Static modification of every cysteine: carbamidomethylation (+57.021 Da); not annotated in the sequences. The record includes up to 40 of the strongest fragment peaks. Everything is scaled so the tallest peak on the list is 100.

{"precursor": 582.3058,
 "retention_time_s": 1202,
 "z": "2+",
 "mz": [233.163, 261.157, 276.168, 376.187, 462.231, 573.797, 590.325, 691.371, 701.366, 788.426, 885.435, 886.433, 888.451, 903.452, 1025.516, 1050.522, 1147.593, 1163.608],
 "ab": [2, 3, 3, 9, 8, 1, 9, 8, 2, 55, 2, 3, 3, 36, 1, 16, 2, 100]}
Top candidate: LFDPTKGETR
Assignment confidence: very strong
Not ruled out: none found
Formula: C51H82N14O17
Monoisotopic mass: 1162.5982 Da
Matched intensity: 98%
Species: Caulobacter vibrioides
Precursor neutral mass: 1162.597 Da
Order taken from the database: G7-E8, T9-R10
Explained peaks:
1163.608,p
788.426,y7
903.452,y8
1050.522,y9
590.325,y5
376.187,b3
691.371,y6
462.231,y4
276.168,y2
886.433,y8-NH3
261.157,b2
888.451,b8
885.435,y8-H2O
233.163,a2
573.797,p-NH3++

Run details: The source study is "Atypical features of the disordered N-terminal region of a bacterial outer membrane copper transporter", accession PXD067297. The sample was sourced from Caulobacter vibrioides NA1000. Sample details: strain: NA1000; medium: PYE. Protein digestion was performed with trypsin. The instrument used was timsTOF Pro.